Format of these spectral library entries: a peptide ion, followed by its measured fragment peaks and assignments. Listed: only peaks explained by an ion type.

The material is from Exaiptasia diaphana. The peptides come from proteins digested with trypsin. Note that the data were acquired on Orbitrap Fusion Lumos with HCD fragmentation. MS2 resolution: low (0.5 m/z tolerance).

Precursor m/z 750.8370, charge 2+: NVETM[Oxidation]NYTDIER
136.0=17.00 (immonium Y)
175.0=23.72 (y1)
186.1=100.00 (a2)
214.0=35.70 (b2)
304.1=16.15 (y2)
315.1=23.74 (a3)
343.2=21.35 (b3)
417.2=32.96 (y3)
532.1=14.50 (y4)
633.3=40.57 (y5)
634.2=16.87 (y5 13C)
796.2=27.21 (y6)
797.3=14.55 (y6 13C)
910.3=41.13 (y7)
911.3=18.87 (y7 13C)
1057.4=22.17 (y8)
1158.3=27.64 (y9)
1159.4=19.37 (y9 13C)
1287.3=21.69 (y10)
How sure: 0.99

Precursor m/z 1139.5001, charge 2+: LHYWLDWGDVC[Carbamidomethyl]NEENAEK
147.2=7.72 (y1)
223.3=18.31 (a2)
251.2=100.00 (b2)
329.2=7.51 (y3-H2O)
347.2=9.84 (y3)
386.2=9.32 (a3)
414.3=95.31 (b3)
415.2=21.26 (b3 13C)
461.2=15.05 (y4)
572.3=14.14 (a4 or y5-H2O)
590.3=12.03 (y5)
600.3=20.68 (b4)
601.3=9.09 (b4 13C)
685.3=12.13 (a5)
713.3=17.72 (b5)
714.3=8.09 (b5 13C)
719.3=10.05 (y6)
828.3=24.18 (b6)
829.3=11.54 (b6 13C)
833.3=14.33 (y7)
976.3=8.67 (y8-NH3)
986.4=9.41 (a7)
993.3=25.98 (y8)
994.3=11.28 (y8 13C)
1014.4=12.82 (b7)
1015.4=8.39 (b7 13C)
1092.3=20.86 (y9)
1093.4=10.30 (y9 13C)
1186.4=7.34 (b9)
1207.3=8.84 (y10)
1264.3=25.56 (y11)
1265.3=12.15 (y11 13C)
1450.4=12.41 (y12)
1451.4=8.45 (y12 13C)
How sure: 0.99

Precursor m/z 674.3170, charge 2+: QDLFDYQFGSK
120.2=100.00 (immonium F)
129.2=89.16 (y1-H2O)
136.1=77.47 (immonium Y)
147.2=36.74 (y1)
217.1=22.76 (y2-NH3)
226.1=41.87 (b2-H2O)
244.1=51.08 (b2)
291.2=27.14 (y3)
357.2=27.38 (b3)
438.2=35.68 (y4)
487.3=23.15 (b4-NH3 or y8-H2O++)
566.2=21.16 (y5)
665.1=49.14 (p-H2O++)
729.2=42.61 (y6)
730.3=24.77 (y6 13C)
844.3=68.74 (y7)
845.3=35.20 (y7 13C)
991.3=55.25 (y8)
992.3=26.74 (y8 13C)
1104.4=22.40 (y9)
How sure: 0.99

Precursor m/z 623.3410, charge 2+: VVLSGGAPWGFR
120.2=39.92 (immonium F)
159.1=14.51 (immonium W)
171.1=73.39 (a2)
175.1=18.68 (y1)
199.2=80.42 (b2)
312.2=9.96 (b3)
645.3=12.18 (y5-NH3)
662.3=42.43 (y5)
733.3=11.16 (y6)
790.3=22.00 (y7)
847.3=51.71 (y8)
848.3=27.88 (y8 13C)
934.3=100.00 (y9)
935.3=61.04 (y9 13C)
1047.4=76.12 (y10)
1048.4=51.61 (y10 13C)
How sure: 0.99

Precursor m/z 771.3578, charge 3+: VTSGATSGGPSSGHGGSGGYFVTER
173.1=45.66 (a2)
175.1=28.55 (y1)
183.1=21.32 (b2-H2O)
201.1=38.88 (b2)
345.2=16.22 (b4)
405.2=16.40 (y3)
633.9=31.42 (y12++)
643.2=17.84 (b8-H2O)
651.4=15.91 (y5)
706.1=17.60 (y14++)
797.6=35.07 (y16++)
826.4=45.25 (y17++)
855.0=100.00 (y18++)
898.2=51.29 (y19++)
949.0=92.71 (y20++)
954.5=18.71 (b22++)
984.5=27.98 (y21++)
1013.1=48.67 (y22++)
1015.3=27.76 (y9)
1028.4=16.84 (b13-H2O)
1056.6=84.24 (y23++)
1072.4=22.15 (y10)
1073.3=15.61 (y10 13C)
1107.2=22.26 (y24++)
1129.4=63.40 (y11)
1130.3=38.59 (y11 13C)
How sure: 0.99